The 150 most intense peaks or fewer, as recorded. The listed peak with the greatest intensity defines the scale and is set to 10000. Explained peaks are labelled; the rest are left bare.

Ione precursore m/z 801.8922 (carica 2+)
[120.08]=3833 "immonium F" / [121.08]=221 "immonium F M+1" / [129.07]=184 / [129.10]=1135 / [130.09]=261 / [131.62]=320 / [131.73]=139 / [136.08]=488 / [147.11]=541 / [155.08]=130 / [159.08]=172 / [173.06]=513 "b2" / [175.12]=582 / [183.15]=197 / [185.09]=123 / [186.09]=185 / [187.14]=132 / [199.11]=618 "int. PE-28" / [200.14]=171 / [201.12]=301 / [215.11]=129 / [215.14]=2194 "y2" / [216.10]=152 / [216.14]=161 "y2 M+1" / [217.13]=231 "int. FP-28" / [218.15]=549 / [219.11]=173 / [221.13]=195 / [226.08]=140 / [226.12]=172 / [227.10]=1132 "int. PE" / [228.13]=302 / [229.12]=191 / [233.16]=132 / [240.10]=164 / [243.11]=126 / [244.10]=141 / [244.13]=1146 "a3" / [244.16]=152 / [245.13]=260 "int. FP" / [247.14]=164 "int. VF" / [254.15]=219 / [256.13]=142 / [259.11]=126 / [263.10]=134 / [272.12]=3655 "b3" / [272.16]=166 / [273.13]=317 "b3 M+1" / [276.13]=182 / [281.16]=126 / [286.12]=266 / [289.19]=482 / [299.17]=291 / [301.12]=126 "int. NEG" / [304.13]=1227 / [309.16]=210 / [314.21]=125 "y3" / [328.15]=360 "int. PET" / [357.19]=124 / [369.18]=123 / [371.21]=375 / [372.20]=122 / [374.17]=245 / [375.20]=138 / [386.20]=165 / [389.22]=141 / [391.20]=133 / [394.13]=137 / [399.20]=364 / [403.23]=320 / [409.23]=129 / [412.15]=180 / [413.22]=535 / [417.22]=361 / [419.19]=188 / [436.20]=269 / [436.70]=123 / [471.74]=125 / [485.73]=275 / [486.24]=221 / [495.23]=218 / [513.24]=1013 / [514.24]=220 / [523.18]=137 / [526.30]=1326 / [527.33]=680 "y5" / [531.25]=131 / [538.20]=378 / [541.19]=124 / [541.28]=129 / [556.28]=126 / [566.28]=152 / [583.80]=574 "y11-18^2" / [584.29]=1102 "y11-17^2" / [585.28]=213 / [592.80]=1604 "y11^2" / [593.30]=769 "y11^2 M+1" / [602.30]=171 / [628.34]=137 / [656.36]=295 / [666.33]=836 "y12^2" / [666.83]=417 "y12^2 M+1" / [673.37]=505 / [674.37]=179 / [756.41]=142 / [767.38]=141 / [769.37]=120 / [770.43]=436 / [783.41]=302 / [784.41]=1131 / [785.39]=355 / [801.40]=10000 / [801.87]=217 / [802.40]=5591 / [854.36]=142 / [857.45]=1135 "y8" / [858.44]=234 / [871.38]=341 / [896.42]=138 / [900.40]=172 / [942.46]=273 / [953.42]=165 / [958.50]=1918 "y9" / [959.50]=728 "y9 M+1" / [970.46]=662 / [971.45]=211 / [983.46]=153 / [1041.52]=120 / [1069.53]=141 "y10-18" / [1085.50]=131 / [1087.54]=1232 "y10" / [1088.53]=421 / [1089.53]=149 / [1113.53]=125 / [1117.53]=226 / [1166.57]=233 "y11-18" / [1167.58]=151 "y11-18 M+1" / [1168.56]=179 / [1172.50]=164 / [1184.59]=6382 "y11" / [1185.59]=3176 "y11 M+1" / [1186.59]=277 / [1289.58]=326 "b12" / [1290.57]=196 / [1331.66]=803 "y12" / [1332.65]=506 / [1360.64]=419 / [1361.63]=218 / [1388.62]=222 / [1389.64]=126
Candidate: DGVFPETSNEGRVPV - 99%
Precursor error: +0.8 ppm | Matched intensity: 45% | Residues whose order the peaks leave open: D1-G2, S8-E10, G11-R12, P14-V15

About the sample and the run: The sample: organism: Undaria pinnatifida; medium: Provasoli enriched seawater; extract: acid-extracted histones, in-gel trypsin digest; method: Orbitrap Astral, data-dependent acquisition. Proteolysis was carried out with trypsin. These are HCD spectra.